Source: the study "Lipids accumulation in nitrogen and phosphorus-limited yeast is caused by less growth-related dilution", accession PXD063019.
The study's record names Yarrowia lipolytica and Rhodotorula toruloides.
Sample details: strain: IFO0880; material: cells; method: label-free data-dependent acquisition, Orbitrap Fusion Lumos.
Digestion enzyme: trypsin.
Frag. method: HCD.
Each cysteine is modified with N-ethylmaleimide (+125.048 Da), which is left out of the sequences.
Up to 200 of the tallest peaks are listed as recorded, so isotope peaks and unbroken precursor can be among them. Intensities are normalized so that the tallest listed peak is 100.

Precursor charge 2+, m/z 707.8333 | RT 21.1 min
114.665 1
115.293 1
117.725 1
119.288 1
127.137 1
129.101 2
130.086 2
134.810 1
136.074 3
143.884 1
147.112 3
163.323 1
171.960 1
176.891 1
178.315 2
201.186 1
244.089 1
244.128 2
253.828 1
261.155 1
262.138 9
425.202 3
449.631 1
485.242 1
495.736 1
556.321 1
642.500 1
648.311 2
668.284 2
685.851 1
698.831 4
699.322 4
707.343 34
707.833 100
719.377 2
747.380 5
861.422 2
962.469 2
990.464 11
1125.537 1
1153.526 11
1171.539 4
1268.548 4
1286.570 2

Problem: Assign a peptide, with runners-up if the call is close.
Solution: RAEQYVNEYN(deam)K
ID confidence: secure, 99%
Also possible: none found

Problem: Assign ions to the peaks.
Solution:
- 129.101: y1-H2O
- 130.086: y1-NH3
- 136.074: Y immonium
- 147.112: y1
- 244.128: y2-H2O
- 262.138: y2
- 425.202: y3
- 485.242: b4
- 495.736: b8^2
- 648.311: b5
- 668.284: y5
- 698.831: parent-H2O^2
- 699.322: parent-NH3^2
- 707.833: parent^2
- 747.380: b6
- 861.422: b7
- 962.469: a8
- 990.464: b8
- 1125.537: a9
- 1153.526: b9
- 1268.548: b10

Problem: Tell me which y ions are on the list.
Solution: y1, y2, y3 and y5.

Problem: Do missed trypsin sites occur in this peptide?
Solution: 1 altogether: after R1.

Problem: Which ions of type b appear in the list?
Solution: b4, b5, b6, b7, b8, b9 and b10.

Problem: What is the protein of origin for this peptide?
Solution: RHTO0S09e06502g1_1 (RHTO0S_09e06502g, A0A061BCB1, Rhodotorula toruloides), residues 47 to 57; the same sequence is also encoded elsewhere (other genes: 2).